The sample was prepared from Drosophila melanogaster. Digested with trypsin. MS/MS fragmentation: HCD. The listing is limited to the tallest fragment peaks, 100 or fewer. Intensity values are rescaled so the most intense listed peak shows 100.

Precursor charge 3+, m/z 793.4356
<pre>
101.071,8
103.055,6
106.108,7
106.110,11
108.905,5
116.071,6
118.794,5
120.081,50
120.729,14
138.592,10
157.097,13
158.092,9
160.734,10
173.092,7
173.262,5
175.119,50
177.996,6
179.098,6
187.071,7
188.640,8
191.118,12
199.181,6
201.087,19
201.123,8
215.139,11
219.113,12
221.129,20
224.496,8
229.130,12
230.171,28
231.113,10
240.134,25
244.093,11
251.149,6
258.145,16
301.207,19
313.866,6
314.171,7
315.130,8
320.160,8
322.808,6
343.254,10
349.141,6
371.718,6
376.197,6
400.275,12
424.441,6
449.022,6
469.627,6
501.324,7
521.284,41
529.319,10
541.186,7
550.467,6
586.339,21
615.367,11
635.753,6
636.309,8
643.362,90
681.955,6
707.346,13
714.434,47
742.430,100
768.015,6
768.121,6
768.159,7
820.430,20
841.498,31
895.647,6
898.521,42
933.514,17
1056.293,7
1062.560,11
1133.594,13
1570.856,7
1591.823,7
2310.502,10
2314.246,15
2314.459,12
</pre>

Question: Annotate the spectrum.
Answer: imm. Q at 101.071; imm. F at 120.081; int GV at 157.097; y1-NH3 at 158.092; int AE-CO at 173.092; y1 at 175.119; int EG at 187.071; int FA-CO at 191.118; int AE at 201.087; int VT at 201.123; int FA at 219.113; y2-NH3 at 229.130; intact tag at 230.171; int GVT-H2O at 240.134; int DQ at 244.093; int GVT at 258.145; b1 at 301.207; int AEI at 314.171; int ADQ at 315.130; int TFA at 320.160; y3-NH3 at 376.197; b2 at 400.275; a3 at 501.324; y4 at 521.284; b3 at 529.319; b4 at 586.339; a5 at 615.367; y5 at 636.309; b5 at 643.362; y6 at 707.346; a6 at 714.434; b6 at 742.430; y7 at 820.430; b7 at 841.498; b8 at 898.521; y8 at 933.514; y9 at 1062.560; y10 at 1133.594

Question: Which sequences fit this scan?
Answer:
#1 (tmt)-AVEGGVVGVTFAEIIADQFAR - high, 99%

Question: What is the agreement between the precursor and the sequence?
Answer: Calculated m/z: 793.4354; error: +0.2 ppm.

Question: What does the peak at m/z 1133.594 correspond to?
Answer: The ion at m/z 1133.594 is y10, corresponding to the last 10 residues (AEIIADQFAR), charge 1+.